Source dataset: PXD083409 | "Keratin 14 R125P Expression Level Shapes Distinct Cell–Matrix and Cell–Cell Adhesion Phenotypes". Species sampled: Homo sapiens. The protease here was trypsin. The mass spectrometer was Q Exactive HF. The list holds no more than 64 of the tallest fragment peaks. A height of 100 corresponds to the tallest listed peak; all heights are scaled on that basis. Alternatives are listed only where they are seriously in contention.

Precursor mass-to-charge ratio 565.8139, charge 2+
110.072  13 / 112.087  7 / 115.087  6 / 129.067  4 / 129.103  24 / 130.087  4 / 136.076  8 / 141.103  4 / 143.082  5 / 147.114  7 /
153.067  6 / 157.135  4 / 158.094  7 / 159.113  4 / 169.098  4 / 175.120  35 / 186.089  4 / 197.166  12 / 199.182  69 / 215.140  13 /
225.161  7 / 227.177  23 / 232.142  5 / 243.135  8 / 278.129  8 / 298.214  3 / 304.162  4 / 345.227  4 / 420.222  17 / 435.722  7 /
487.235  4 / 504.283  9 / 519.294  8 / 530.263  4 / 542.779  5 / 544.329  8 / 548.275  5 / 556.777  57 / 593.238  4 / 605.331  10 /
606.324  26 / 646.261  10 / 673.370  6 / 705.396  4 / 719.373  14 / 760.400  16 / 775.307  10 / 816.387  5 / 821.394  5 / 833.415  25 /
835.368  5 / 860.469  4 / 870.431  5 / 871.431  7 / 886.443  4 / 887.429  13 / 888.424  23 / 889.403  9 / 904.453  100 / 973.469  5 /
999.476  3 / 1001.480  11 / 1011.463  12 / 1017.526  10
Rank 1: LIANNTTVER 99%
Modified residues: none; Molecular formula: C47H83N15O17; Monoisotopic mass: 1129.6091 Da; Mass error: +3.6 ppm; Intensity explained: 43%
Assigned peaks:
112.09	R-NH3 immonium
158.09	y1-NH3
175.12	y1
186.09	internal AN
199.18	a2
227.18	b2
298.21	b3
304.16	y2
504.28	y4
605.33	y5
719.37	y6
816.39	y7-NH3
833.42	y7
886.44	y8-H2O
887.43	y8-NH3
904.45	y8